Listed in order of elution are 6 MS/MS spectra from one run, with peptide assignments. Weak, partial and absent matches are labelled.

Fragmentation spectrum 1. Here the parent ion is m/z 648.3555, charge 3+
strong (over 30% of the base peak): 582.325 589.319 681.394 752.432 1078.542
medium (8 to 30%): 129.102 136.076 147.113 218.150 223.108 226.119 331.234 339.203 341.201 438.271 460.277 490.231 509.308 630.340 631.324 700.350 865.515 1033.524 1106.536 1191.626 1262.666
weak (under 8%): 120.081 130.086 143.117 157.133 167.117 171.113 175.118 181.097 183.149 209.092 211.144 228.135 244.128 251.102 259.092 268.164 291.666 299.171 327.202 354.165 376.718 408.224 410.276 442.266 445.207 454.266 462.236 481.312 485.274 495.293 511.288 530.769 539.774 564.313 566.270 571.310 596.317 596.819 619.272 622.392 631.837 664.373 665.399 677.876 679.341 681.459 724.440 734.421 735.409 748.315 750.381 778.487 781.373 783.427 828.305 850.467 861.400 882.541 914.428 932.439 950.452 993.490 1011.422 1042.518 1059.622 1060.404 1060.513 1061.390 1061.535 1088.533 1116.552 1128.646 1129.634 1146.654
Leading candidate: DKPLGAVALKSYE(-h2o)EELAK
Assignment confidence: 70%
Runners-up: DKPLGAVALKS(-h2o)YEEELAK (confidence 10%); DKPLGAVALKSYEE(-h2o)ELAK (confidence 5%)
Same sequence; the site is what is uncertain.
Interpreted peaks (best match):
| m/z | ion |
|---|---|
| 129.10 | y1-H2O |
| 130.09 | y1-NH3 |
| 136.08 | imm(Y) |
| 143.12 | internal LG-CO |
| 147.11 | y1 |
| 171.11 | internal LG |
| 183.15 | internal PL-CO |
| 211.14 | internal PL |
| 218.15 | y2 |
| 223.11 | internal SY-CO |
| 226.12 | b2-H2O |
| 228.14 | internal GAV |
| 244.13 | b2 |
| 251.10 | internal SY |
| 259.09 | internal EE |
| 268.16 | internal PLG |
| 291.67 | b6^2 |
| 299.17 | internal GAVA |
| 331.23 | y3 |
| 339.20 | internal PLGA |
| 341.20 | b7^2 |
| 376.72 | b8^2 |
| 438.27 | internal PLGAV |
| 442.27 | y4-H2O |
| 454.27 | b4 |
| 460.28 | y4 |
| 490.23 | internal KSYE(-h2o) |
| 509.31 | internal PLGAVA |
| 511.29 | b5 |
| 530.77 | y9-H2O^2 |
| 539.77 | y9^2 |
| 564.31 | b6-H2O |
| 571.31 | y5-H2O |
| 582.33 | b6 |
| 589.32 | y5 |
| 596.32 | y10^2 |
| 596.82 | y10^2 13C |
| 631.84 | y11^2 |
| 664.37 | b7-NH3 |
| 677.88 | b13^2 |
| 681.39 | b7 |
| 700.35 | y6 |
| 724.44 | a8 |
| 734.42 | b8-H2O |
| 735.41 | b8-NH3 |
| 752.43 | b8 |
| 850.47 | y16^2 |
| 865.52 | b9 |
| 932.44 | y8-H2O |
| 950.45 | y8 |
| 1078.54 | y9 |
| 1191.63 | y10 |
| 1262.67 | y11 |

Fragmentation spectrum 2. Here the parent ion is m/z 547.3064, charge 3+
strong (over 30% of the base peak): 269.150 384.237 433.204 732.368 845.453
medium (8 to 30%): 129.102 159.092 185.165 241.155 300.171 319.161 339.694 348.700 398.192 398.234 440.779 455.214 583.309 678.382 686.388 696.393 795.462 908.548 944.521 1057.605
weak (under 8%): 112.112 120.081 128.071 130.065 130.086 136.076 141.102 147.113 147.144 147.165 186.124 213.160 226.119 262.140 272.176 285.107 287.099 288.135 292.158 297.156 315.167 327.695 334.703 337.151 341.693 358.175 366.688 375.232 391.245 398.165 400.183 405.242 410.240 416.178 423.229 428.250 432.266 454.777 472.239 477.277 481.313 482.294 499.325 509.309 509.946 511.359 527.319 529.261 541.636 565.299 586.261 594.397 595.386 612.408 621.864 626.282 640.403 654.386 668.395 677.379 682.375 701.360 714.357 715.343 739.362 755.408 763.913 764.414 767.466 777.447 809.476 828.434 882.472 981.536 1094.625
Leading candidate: (+26)-IEEGKLVIWINGDK
Assignment confidence: 70%
Runners-up: none of these (confidence 30%)
Interpreted peaks:
| m/z | ion |
|---|---|
| 112.11 | a1 |
| 129.10 | y1-H2O |
| 130.09 | y1-NH3 |
| 147.11 | y1 |
| 159.09 | imm(W) |
| 185.17 | internal LV-CO |
| 186.12 | internal GK |
| 213.16 | internal LV |
| 241.16 | a2 |
| 262.14 | y2 |
| 269.15 | b2 |
| 272.18 | internal IW-CO |
| 287.10 | internal NGD |
| 292.16 | b5^2 |
| 297.16 | internal EGK-H2O |
| 300.17 | internal IW |
| 315.17 | internal EGK |
| 319.16 | y3 |
| 339.69 | b6-H2O^2 |
| 348.70 | b6^2 |
| 358.18 | y6-NH3^2 |
| 366.69 | y6^2 |
| 398.19 | b3 |
| 398.23 | b7^2 |
| 400.18 | internal INGD |
| 416.18 | y4-NH3 |
| 423.23 | y7^2 |
| 428.25 | internal EGKL |
| 433.20 | y4 |
| 454.78 | b8^2 |
| 455.21 | b4 |
| 529.26 | y5-NH3 |
| 541.64 | precursor-NH3^3 |
| 565.30 | b5-H2O |
| 583.31 | b5 |
| 621.86 | y11^2 |
| 668.40 | a6 |
| 677.38 | y12-H2O^2 |
| 678.38 | b6-H2O |
| 686.39 | y12^2 |
| 696.39 | b6 |
| 714.36 | y6-H2O |
| 715.34 | y6-NH3 |
| 732.37 | y6 |
| 767.47 | a7 |
| 777.45 | b7-H2O |
| 795.46 | b7 |
| 828.43 | y7-NH3 |
| 845.45 | y7 |
| 908.55 | b8 |
| 944.52 | y8 |
| 1057.61 | y9 |
| 1094.63 | b9 |

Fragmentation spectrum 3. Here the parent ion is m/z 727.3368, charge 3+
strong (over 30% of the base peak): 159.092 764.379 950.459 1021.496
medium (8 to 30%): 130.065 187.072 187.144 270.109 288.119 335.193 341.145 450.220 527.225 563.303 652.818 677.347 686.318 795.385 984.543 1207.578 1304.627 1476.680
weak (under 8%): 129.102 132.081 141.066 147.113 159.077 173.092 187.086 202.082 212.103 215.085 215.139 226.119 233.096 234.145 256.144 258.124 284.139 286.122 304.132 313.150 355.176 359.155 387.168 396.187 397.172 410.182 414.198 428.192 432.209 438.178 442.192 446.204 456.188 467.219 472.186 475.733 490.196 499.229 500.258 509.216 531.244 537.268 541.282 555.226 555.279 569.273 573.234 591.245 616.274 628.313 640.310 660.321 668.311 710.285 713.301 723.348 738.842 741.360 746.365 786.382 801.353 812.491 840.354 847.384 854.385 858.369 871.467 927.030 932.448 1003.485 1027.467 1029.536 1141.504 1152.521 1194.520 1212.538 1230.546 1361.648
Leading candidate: GETAMTIN(deam)GPWAWSNIDTSK
Assignment confidence: 99%
Share of listed intensity explained: 75%; Bond coverage: 18 of 19
Interpreted peaks:
| m/z | ion |
|---|---|
| 129.10 | y1-H2O |
| 147.11 | y1 |
| 159.08 | a2 |
| 173.09 | internal TA |
| 187.07 | b2 |
| 187.14 | internal TI-CO |
| 202.08 | internal SN |
| 215.09 | internal MT-H2O |
| 215.14 | internal TI |
| 233.10 | internal MT |
| 234.15 | y2 |
| 256.14 | internal PW-CO |
| 258.12 | internal WA |
| 270.11 | b3-H2O |
| 284.14 | internal PW |
| 286.12 | internal TAM-H2O |
| 288.12 | b3 |
| 304.13 | internal TAM |
| 335.19 | y3 |
| 341.15 | b4-H2O |
| 355.18 | internal PWA |
| 359.16 | b4 |
| 432.21 | y4-H2O |
| 450.22 | y4 |
| 456.19 | internal N(deam)GPW |
| 467.22 | y8-NH3^2 |
| 472.19 | b5-H2O |
| 475.73 | y8^2 |
| 490.20 | b5 |
| 563.30 | y5 |
| 573.23 | b6-H2O |
| 591.25 | b6 |
| 652.82 | y11^2 |
| 660.32 | y6-NH3 |
| 677.35 | y6 |
| 686.32 | b7-H2O |
| 738.84 | y13^2 |
| 746.37 | y7-H2O |
| 764.38 | y7 |
| 786.38 | y14-H2O^2 |
| 795.39 | y14^2 |
| 801.35 | b8-H2O |
| 858.37 | b9-H2O |
| 932.45 | y8-H2O |
| 950.46 | y8 |
| 1003.49 | y9-H2O |
| 1021.50 | y9 |
| 1141.50 | b11-H2O |
| 1207.58 | y10 |
| 1212.54 | b12-H2O |
| 1230.55 | b12 |
| 1304.63 | y11 |
| 1361.65 | y12 |
| 1476.68 | y13 |

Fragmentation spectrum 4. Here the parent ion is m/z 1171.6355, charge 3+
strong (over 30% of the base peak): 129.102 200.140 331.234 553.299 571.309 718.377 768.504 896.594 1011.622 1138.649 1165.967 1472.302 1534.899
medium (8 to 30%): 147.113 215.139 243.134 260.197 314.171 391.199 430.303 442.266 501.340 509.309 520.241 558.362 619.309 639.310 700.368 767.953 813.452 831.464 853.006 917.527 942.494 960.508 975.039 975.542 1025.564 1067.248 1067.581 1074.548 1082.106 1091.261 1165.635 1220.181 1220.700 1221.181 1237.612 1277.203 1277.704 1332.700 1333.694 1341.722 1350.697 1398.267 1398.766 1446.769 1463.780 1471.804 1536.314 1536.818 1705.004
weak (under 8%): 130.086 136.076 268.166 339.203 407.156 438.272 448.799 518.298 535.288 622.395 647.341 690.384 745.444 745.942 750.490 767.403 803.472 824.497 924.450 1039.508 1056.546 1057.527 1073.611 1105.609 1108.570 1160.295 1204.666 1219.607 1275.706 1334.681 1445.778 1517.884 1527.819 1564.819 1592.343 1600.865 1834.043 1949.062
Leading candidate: ELAKEFLENYLLTDEGLE(-h2o)AVNKDKPLGAVALK
Assignment confidence: 80%
Runners-up: none of these (confidence 20%)
Interpreted peaks:
| m/z | ion |
|---|---|
| 129.10 | y1-H2O |
| 130.09 | y1-NH3 |
| 136.08 | imm(Y) |
| 147.11 | y1 |
| 200.14 | internal AK |
| 215.14 | a2 |
| 243.13 | b2 |
| 260.20 | y2 |
| 268.17 | internal PLG |
| 314.17 | b3 |
| 331.23 | y3 |
| 339.20 | internal PLGA |
| 391.20 | internal NYL |
| 407.16 | internal ENY |
| 430.30 | y4 |
| 438.27 | internal PLGAV |
| 442.27 | b4 |
| 448.80 | y9^2 |
| 501.34 | y5 |
| 509.31 | internal PLGAVA |
| 518.30 | internal KEFL |
| 520.24 | internal LENY |
| 553.30 | b5-H2O |
| 558.36 | y6 |
| 571.31 | b5 |
| 619.31 | b10^2 |
| 690.38 | a6 |
| 700.37 | b6-H2O |
| 718.38 | b6 |
| 767.95 | y15^2 |
| 768.50 | y8 |
| 803.47 | a7 |
| 813.45 | b7-H2O |
| 824.50 | y16^2 |
| 831.46 | b7 |
| 853.01 | y17^2 |
| 896.59 | y9 |
| 917.53 | y18^2 |
| 924.45 | b16-H2O^2 |
| 942.49 | b8-H2O |
| 960.51 | b8 |
| 975.04 | y19^2 |
| 975.54 | y19^2 13C |
| 1011.62 | y10 |
| 1025.56 | y20^2 |
| 1056.55 | b9-H2O |
| 1057.53 | b9-NH3 |
| 1067.25 | y29^3 |
| 1067.58 | y29^3 13C |
| 1074.55 | b9 |
| 1082.11 | y21^2 |
| 1138.65 | y22^2 |
| 1165.64 | precursor-H2O^3 |
| 1165.97 | precursor-NH3^3 |
| 1219.61 | b10-H2O |
| 1220.18 | y23^2 |
| 1237.61 | b10 |
| 1277.20 | y24^2 |
| 1277.70 | y24^2 13C |
| 1341.72 | y25^2 |
| 1350.70 | b11 |
| 1398.27 | y26^2 |
| 1398.77 | y26^2 13C |
| 1445.78 | b12-H2O |
| 1463.78 | b12 |
| 1471.80 | y27^2 |
| 1472.30 | y27^2 13C |
| 1517.88 | y15-NH3 |
| 1527.82 | y28-NH3^2 |
| 1534.90 | y15 |
| 1536.31 | y28^2 |
| 1536.82 | y28^2 13C |
| 1564.82 | b13 |
| 1705.00 | y17 |
| 1834.04 | y18 |
| 1949.06 | y19 |

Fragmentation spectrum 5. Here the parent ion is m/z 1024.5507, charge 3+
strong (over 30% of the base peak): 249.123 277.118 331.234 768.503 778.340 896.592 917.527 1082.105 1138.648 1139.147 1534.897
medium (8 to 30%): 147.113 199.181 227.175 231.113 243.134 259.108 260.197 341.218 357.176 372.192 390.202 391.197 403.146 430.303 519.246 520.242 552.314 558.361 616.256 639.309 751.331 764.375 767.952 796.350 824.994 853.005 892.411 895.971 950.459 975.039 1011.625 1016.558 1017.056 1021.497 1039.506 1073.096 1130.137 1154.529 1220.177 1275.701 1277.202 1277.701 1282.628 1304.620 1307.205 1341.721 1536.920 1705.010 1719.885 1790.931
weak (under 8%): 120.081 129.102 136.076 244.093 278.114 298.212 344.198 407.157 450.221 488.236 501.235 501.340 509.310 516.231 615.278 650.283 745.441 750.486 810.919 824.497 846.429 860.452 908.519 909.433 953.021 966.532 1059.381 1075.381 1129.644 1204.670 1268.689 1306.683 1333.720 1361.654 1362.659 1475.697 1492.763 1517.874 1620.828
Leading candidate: EFLENYLLTDEGLE(-h2o)AVNKDKPLGAVALK
Assignment confidence: 80%
Runners-up: none of these (confidence 20%)
Interpreted peaks:
| m/z | ion |
|---|---|
| 120.08 | imm(F) |
| 129.10 | y1-H2O |
| 136.08 | imm(Y) |
| 147.11 | y1 |
| 199.18 | internal LL-CO |
| 227.18 | internal LL |
| 243.13 | internal LE |
| 244.09 | internal EN |
| 249.12 | a2 |
| 259.11 | b2-H2O |
| 260.20 | y2 |
| 277.12 | b2 |
| 278.11 | internal NY |
| 331.23 | y3 |
| 341.22 | internal LGAV |
| 357.18 | internal LEN |
| 372.19 | b3-H2O |
| 390.20 | b3 |
| 391.20 | internal NYL |
| 403.15 | internal TDEG |
| 407.16 | internal ENY |
| 430.30 | y4 |
| 501.24 | b4-H2O |
| 501.34 | y5 |
| 509.31 | internal PLGAVA |
| 519.25 | b4 |
| 520.24 | internal LENY |
| 558.36 | y6 |
| 615.28 | b5-H2O |
| 616.26 | b5-NH3 |
| 767.95 | y15^2 |
| 768.50 | y8 |
| 778.34 | b6-H2O |
| 796.35 | b6 |
| 824.50 | y16^2 |
| 824.99 | y16^2 13C |
| 853.01 | y17^2 |
| 892.41 | b7-NH3 |
| 896.59 | y9 |
| 908.52 | y18-H2O^2 |
| 909.43 | b7 |
| 917.53 | y18^2 |
| 966.53 | y19-NH3^2 |
| 975.04 | y19^2 |
| 1011.63 | y10 |
| 1016.56 | y20-H2O^2 |
| 1017.06 | y20-NH3^2 |
| 1073.10 | y21-H2O^2 |
| 1082.11 | y21^2 |
| 1129.64 | y22-H2O^2 |
| 1130.14 | y22-NH3^2 |
| 1138.65 | y22^2 |
| 1139.15 | y22^2 13C |
| 1220.18 | y23^2 |
| 1268.69 | y24-NH3^2 |
| 1277.20 | y24^2 |
| 1277.70 | y24^2 13C |
| 1341.72 | y25^2 |
| 1517.87 | y15-NH3 |
| 1534.90 | y15 |
| 1705.01 | y17 |

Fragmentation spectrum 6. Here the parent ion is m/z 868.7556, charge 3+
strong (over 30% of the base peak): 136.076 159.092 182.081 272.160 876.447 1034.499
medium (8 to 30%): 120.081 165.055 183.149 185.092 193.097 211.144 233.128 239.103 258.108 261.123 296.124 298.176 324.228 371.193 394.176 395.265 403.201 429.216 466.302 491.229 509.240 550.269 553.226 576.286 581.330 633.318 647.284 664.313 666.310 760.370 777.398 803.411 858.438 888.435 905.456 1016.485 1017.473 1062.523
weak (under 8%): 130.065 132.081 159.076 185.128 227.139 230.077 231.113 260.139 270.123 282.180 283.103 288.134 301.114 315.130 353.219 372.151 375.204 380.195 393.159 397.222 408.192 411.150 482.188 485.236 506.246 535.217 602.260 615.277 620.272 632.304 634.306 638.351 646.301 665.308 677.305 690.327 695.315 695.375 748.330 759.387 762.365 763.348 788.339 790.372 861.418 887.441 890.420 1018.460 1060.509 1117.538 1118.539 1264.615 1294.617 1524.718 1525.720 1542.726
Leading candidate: SALMFNLQEPYFTWPLIAADGGY
Assignment confidence: 99%
Share of listed intensity explained: 73%; Bond coverage: 18 of 22
Interpreted peaks:
| m/z | ion |
|---|---|
| 120.08 | imm(F) |
| 136.08 | imm(Y) |
| 159.08 | b2 |
| 159.09 | imm(W) |
| 182.08 | y1 |
| 183.15 | internal PL-CO |
| 185.13 | internal AL |
| 211.14 | internal PL |
| 230.08 | internal DGG |
| 233.13 | internal PY-CO |
| 239.10 | y2 |
| 258.11 | internal QE |
| 260.14 | internal TW-CO |
| 261.12 | internal PY |
| 270.12 | internal TW-H2O |
| 272.16 | b3 |
| 288.13 | internal TW |
| 296.12 | y3 |
| 301.11 | internal ADGG |
| 315.13 | internal AADG |
| 324.23 | internal PLI |
| 371.19 | internal LQE |
| 375.20 | a4 |
| 393.16 | internal MFN |
| 395.27 | internal PLIA |
| 397.22 | internal WPL |
| 403.20 | b4 |
| 408.19 | internal PYF |
| 411.15 | y4 |
| 466.30 | internal PLIAA |
| 482.19 | y5 |
| 485.24 | internal NLQE |
| 506.25 | internal LMFN |
| 509.24 | internal PYFT |
| 535.22 | y6-H2O |
| 550.27 | b5 |
| 553.23 | y6 |
| 581.33 | internal PLIAAD |
| 646.30 | b6-H2O |
| 647.28 | b6-NH3 |
| 664.31 | b6 |
| 666.31 | y7 |
| 695.32 | internal PYFTW |
| 759.39 | b7-H2O |
| 760.37 | b7-NH3 |
| 777.40 | b7 |
| 858.44 | y9-H2O |
| 876.45 | y9 |
| 887.44 | b8-H2O |
| 888.44 | b8-NH3 |
| 905.46 | b8 |
| 1016.49 | b9-H2O |
| 1017.47 | b9-NH3 |
| 1034.50 | b9 |
| 1062.52 | y10 |
| 1294.62 | b11 |
| 1524.72 | b13-H2O |
| 1525.72 | b13-H2O 13C |
| 1542.73 | b13 |

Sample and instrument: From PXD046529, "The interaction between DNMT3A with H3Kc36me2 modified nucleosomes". Biological source: Homo sapiens. DNMT3A1(1-427):H3Kc36me2 nucleosome complex cross-linked with EDC/sulfo-NHS, high-MW SDS-PAGE bands excised, trypsin digested, StageTip desalted; EASY-Spray 50 cm C18 nanoLC, Orbitrap Fusion Lumos, DDA, HCD, high/high acquisition. Sample details: material: recombinant DNMT3A1 (1-427) in complex with H3Kc36me2 nucleosomes; treatment: EDC/sulfo-NHS cross-linking; extract: gel bands above DNMT3A1 1-427, tryptic digest. The peptides come from proteins digested with trypsin. The instrument used was Orbitrap Fusion Lumos.